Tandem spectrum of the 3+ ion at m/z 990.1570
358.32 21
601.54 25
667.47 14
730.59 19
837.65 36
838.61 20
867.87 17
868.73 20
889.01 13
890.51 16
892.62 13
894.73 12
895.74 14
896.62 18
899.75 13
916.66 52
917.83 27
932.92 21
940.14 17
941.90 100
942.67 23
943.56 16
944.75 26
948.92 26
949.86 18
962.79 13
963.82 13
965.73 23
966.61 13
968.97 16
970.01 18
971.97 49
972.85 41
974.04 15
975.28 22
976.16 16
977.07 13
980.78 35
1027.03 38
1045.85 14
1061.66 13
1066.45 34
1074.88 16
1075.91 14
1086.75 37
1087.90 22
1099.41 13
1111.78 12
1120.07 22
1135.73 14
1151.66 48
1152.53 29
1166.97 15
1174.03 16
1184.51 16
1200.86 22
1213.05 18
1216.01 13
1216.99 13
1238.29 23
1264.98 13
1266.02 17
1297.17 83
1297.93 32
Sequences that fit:
  AGFYDIGIGAGLESMTAN(+0.98)LVAWEGSVNPK (confidence 0.75)
Precursor neutral mass: 2967.449 Da
Fragment ions: 358.32 is y3, 601.54 is y6, 730.59 is y7, 916.66 is y8, 1086.75 is y10, 1066.45 is y21^2+, 1151.66 is y23^2+, 1266.02 is y25^2+, 667.47 is b6, 837.65 is b8, 894.73 is b9, 965.73 is b10, 1135.73 is b12, 941.90 is b19^2+, 1027.03 is b21^2+, 838.61 is b8 isotope, 966.61 is b10 isotope, 1087.90 is y10 isotope

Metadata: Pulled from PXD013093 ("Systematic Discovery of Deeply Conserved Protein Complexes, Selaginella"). Sample from Selaginella moellendorffii. Sample conditions: run type: fraction series; material: green tissue; extract: native protein extract, size exclusion chromatography; fraction: SEC fraction 23. Proteins were digested with trypsin. Note that the instrument was Orbitrap Fusion Lumos. Fragment m/z values are accurate only to about 0.5.